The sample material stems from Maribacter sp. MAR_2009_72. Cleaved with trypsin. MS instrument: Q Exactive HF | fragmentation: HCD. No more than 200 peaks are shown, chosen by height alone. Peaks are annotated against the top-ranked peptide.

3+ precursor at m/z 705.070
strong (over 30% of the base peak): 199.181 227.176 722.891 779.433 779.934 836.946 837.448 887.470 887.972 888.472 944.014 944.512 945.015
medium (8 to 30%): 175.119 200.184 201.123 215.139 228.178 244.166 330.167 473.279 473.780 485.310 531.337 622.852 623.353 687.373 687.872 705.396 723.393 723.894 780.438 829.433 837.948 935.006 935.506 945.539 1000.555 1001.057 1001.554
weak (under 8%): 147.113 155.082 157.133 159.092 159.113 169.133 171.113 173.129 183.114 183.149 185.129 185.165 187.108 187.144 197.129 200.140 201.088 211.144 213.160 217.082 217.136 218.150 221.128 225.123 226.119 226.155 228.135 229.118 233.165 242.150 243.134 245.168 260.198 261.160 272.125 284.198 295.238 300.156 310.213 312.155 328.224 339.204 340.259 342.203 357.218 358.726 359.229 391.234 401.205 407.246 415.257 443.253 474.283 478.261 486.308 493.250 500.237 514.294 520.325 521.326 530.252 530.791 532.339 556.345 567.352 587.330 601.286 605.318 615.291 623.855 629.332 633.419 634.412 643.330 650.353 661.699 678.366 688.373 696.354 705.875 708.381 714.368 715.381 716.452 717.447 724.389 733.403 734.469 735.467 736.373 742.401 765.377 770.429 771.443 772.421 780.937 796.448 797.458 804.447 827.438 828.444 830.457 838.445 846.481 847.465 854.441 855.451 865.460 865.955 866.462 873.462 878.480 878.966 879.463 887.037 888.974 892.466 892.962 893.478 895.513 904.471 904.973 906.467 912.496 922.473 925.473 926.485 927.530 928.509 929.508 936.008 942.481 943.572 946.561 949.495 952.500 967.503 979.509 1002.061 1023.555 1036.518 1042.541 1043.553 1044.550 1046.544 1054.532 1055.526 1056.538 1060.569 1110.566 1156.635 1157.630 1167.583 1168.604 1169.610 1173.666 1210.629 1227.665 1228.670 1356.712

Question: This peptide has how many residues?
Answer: The peptide has 19 residues.

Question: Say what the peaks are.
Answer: 175.119: y1 +R, 531.337: y4 +TVR, 846.481: y7 +SID, 473.279: y8^2 +V, 1060.569: y9 +D, 530.791: y9^2, 1173.666: y10 +L, 587.330: y10^2, 622.852: y11^2 +A, 687.373: y12^2 +E, 722.891: y13^2 +A, 779.433: y14^2 +I, 836.946: y15^2 +D, 887.470: y16^2 +T, 944.014: y17^2 +L, 1000.555: y18^2 +L, 227.176: b2 +IL, 340.259: b3 +L, 629.332: y5-NH3, 927.530: y8-H2O, 1043.553: y9-NH3, 1156.635: y10-NH3, 1227.665: y11-NH3, 1356.712: y12-NH3, 678.366: y12-H2O^2, 770.429: y14-H2O^2, 878.966: y16-NH3^2, 935.006: y17-H2O^2, 199.181: a2, 157.133: IA-CO internal, 159.113: VS-CO internal, 173.129: SI-CO internal, 183.114: SI-H2O internal, 185.129: IA internal, 187.108: VS internal, 187.144: LT-CO internal, 197.129: LT-H2O internal, 201.088: AE internal, 201.123: SI internal, 215.139: LT internal, 217.082: TD internal, 229.118: DI internal, 272.125: AEA internal, 300.156: DIA internal, 310.213: LLT-H2O internal, 312.155: LTD-H2O internal, 328.224: LLT internal, 330.167: LTD internal, 401.205: TDIA internal, 443.253: LLTD internal, 200.184: a2 iso1, 228.178: b2 iso1, 473.780: y8^2 iso1, 474.283: y8^2 iso2, 532.339: y4 iso1, 623.353: y11^2 iso1, 623.855: y11^2 iso2, 687.872: y12^2 iso1, 688.373: y12^2 iso2, 723.393: y13^2 iso1, 723.894: y13^2 iso2, 779.934: y14^2 iso1, 780.438: y14^2 iso2, 780.937: y14^2 iso3, 837.448: y15^2 iso1, 837.948: y15^2 iso2, 838.445: y15^2 iso3, 879.463: y16-NH3^2 iso1, 887.972: y16^2 iso1, 888.472: y16^2 iso2, 888.974: y16^2 iso3, 935.506: y17-H2O^2 iso1, 936.008: y17-H2O^2 iso2, 944.512: y17^2 iso1, 945.015: y17^2 iso2, 1001.057: y18^2 iso1, 1001.554: y18^2 iso2, 1002.061: y18^2 iso3, 1044.550: y9-NH3 iso1, 1157.630: y10-NH3 iso1, 1228.670: y11-NH3 iso1

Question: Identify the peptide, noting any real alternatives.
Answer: ILLTDIAEALDVSIDTVRR, probability 99%

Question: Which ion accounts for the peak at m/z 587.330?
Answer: m/z 587.330 corresponds to y10^2, i.e. the last 10 residues (LDVSIDTVRR), charge 2+.

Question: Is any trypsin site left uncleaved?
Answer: 1, located after R18.

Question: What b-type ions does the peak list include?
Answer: b2 and b3.

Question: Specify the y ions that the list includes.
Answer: y1, y4, y7, y8, y9, y10, y11, y12, y13, y14, y15, y16, y17 and y18.